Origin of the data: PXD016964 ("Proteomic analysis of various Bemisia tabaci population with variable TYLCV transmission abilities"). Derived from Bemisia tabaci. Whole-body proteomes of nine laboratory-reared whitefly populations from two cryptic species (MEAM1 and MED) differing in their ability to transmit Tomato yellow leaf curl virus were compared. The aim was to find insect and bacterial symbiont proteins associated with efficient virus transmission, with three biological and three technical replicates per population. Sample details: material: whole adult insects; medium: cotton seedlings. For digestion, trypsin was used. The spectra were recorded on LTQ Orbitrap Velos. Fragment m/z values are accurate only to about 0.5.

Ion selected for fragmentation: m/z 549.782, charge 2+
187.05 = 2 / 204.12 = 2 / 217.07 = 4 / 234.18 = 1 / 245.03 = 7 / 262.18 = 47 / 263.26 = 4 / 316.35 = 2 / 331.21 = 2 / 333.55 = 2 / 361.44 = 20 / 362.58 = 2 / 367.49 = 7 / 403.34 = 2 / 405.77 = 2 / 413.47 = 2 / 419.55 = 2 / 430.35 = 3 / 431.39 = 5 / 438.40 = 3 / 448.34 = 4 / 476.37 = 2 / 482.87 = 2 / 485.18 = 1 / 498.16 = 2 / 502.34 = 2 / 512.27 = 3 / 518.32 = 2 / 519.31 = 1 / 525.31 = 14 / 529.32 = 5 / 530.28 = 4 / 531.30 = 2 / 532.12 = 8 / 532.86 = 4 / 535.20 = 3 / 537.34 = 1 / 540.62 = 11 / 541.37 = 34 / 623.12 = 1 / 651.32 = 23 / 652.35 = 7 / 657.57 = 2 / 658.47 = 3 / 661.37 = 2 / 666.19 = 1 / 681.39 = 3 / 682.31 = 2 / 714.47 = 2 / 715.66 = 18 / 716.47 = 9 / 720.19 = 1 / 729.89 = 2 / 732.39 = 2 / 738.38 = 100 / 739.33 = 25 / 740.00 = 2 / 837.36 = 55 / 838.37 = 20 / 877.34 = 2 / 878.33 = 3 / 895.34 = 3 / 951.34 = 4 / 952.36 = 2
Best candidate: FNVSVNAYGK
P(correct): 99%
Modifications: none
Calculated mass: 1097.5506 Da
Matched intensity: 63%
Protein's organism: Bemisia tabaci
Precursor neutral mass: 1097.549 Da
Residues whose order the peaks leave open: F1-N2, V5-N6, A7-Y8, G9-K10
Peaks accounted for: y2+ 204.12; b2-NH3+ 245.03; b2+ 262.18; b4-H2O+ 430.35; b4-NH3+ 431.39; y4+ 438.40; b4+ 448.34; b5-H2O+ 529.32; y5-NH3+ 535.20; prec-H2O++ 540.62; y6+ 651.32; y6+ M+1 652.35; b7-H2O+ 714.47; y7+ 738.38; y7+ M+1 739.33; y8+ 837.36; y8+ M+1 838.37; b8-NH3+ 878.33; b8+ 895.34